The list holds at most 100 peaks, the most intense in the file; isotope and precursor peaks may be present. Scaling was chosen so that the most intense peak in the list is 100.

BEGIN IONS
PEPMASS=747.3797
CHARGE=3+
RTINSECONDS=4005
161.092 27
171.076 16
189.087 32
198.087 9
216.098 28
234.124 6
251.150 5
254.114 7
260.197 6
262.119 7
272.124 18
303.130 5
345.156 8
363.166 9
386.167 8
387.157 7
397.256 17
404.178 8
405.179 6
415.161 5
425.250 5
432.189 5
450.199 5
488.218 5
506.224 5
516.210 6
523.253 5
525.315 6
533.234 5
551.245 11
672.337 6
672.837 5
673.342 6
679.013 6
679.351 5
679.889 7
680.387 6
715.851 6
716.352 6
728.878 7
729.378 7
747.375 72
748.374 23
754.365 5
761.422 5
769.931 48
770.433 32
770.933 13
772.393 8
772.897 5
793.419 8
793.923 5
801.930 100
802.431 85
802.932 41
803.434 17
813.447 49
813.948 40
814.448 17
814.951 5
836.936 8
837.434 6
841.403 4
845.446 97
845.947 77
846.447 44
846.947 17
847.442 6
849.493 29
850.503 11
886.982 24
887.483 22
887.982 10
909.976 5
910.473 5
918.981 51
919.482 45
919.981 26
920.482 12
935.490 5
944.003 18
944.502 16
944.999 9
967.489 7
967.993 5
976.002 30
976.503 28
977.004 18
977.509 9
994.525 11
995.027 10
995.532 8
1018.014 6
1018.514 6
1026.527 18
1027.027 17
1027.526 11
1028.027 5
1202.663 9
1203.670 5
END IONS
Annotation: [(161.092, "a2"), (171.076, "b2-H2O"), (189.087, "b2"), (198.087, "int. TN-H2O"), (216.098, "int. TN"), (234.124, "int. NF-CO"), (251.150, "int. HL"), (260.197, "y2"), (262.119, "int. NF"), (272.124, "b3-H2O"), (303.130, "int. STN"), (345.156, "int. TNF-H2O"), (363.166, "int. TNF"), (386.167, "b4-H2O"), (397.256, "y3"), (404.178, "b4"), (425.250, "y7^2+"), (450.199, "int. STNF"), (523.253, "a5"), (525.315, "y4"), (533.234, "b5-H2O"), (551.245, "b5"), (679.889, "y11^2+"), (680.387, "y11^2+ M+1"), (747.375, "prec^3+"), (754.365, "int. PM(ox)RPQQ"), (769.931, "y13-CH4SO^2+"), (770.433, "y13-CH4SO^2+ M+1"), (770.933, "y13-CH4SO^2+ M+2"), (793.419, "y13-NH3^2+"), (793.923, "y13-NH3^2+ M+1"), (801.930, "y13^2+"), (802.431, "y13^2+ M+1"), (802.932, "y13^2+ M+2"), (803.434, "y13^2+ M+3"), (813.447, "y14-CH4SO^2+"), (813.948, "y14-CH4SO^2+ M+1"), (814.448, "y14-CH4SO^2+ M+2"), (814.951, "y14-CH4SO^2+ M+3"), (836.936, "y14-NH3^2+"), (837.434, "y14-NH3^2+ M+1"), (845.446, "y14^2+"), (845.947, "y14^2+ M+1"), (846.447, "y14^2+ M+2"), (846.947, "y14^2+ M+3"), (849.493, "y7"), (850.503, "y7 M+1"), (886.982, "y15-CH4SO^2+"), (887.483, "y15-CH4SO^2+ M+1"), (887.982, "y15-CH4SO^2+ M+2"), (909.976, "y15-H2O^2+"), (910.473, "y15-H2O^2+ M+1"), (918.981, "y15^2+"), (919.482, "y15^2+ M+1"), (919.981, "y15^2+ M+2"), (920.482, "y15^2+ M+3"), (944.003, "y16-CH4SO^2+"), (944.502, "y16-CH4SO^2+ M+1"), (944.999, "y16-CH4SO^2+ M+2"), (967.489, "y16-NH3^2+"), (967.993, "y16-NH3^2+ M+1"), (976.002, "y16^2+"), (976.503, "y16^2+ M+1"), (977.004, "y16^2+ M+2"), (977.509, "y16^2+ M+3"), (994.525, "y17-CH4SO^2+"), (995.027, "y17-CH4SO^2+ M+1"), (995.532, "y17-CH4SO^2+ M+2"), (1018.014, "y17-NH3^2+"), (1018.514, "y17-NH3^2+ M+1"), (1026.527, "y17^2+"), (1027.027, "y17^2+ M+1"), (1027.526, "y17^2+ M+2"), (1028.027, "y17^2+ M+3"), (1202.663, "y10"), (1203.670, "y10 M+1")]
Candidate: TSTNFSPM(ox)RPQQPNLQHLK [0.99]
Modified residues: oxidation on M8 | Chemical formula: C96H154N30O30S | Calculated mass: 2239.1168 Da | Precursor mass error: +0.2 ppm | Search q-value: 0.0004 | Protein: PHD finger protein 3 (PHF3, Q92576) | Species: Homo sapiens | Observed mass: 2239.117 Da

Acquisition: The sample was obtained from Homo sapiens. The sample: strain: HEK293T; material: cells (anti-FLAG immunoprecipitate); time: 48 h after transfection. The peptides result from digestion with trypsin. MS/MS on Q Exactive, fragmentation by HCD.